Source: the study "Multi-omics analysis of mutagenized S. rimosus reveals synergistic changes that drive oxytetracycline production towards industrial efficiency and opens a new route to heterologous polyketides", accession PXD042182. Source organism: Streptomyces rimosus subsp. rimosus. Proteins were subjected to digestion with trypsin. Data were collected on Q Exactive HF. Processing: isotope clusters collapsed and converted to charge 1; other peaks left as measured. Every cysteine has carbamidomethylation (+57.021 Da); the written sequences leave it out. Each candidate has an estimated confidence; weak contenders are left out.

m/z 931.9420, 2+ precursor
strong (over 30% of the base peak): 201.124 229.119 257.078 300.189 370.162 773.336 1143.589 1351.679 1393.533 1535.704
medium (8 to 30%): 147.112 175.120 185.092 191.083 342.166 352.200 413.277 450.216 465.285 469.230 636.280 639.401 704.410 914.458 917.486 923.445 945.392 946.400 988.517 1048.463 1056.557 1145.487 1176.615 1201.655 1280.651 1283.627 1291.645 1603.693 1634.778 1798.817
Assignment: VEVDEDTSAYDKNHIK
Certainty: high
Chemical formula: C79H123N21O31
Theoretical neutral mass: 1861.8694 Da
Precursor mass error: +0.0 ppm
From protein: Sulfurtransferase (SRIMR7_16605, A0ABY3Z0J4)
Residues: 25-40
Cleavage: one end was not made by the enzyme
Explained peaks: 147.11: y1, 639.40: y5, 917.49: y7, 988.52: y8, 1176.62: y10, 1291.65: y11, 1535.70: y13, 1634.78: y14, 229.12: b2, 946.40: b9, 1603.69: b14, 201.12: a2, 300.19: a3, 923.45: p-NH3++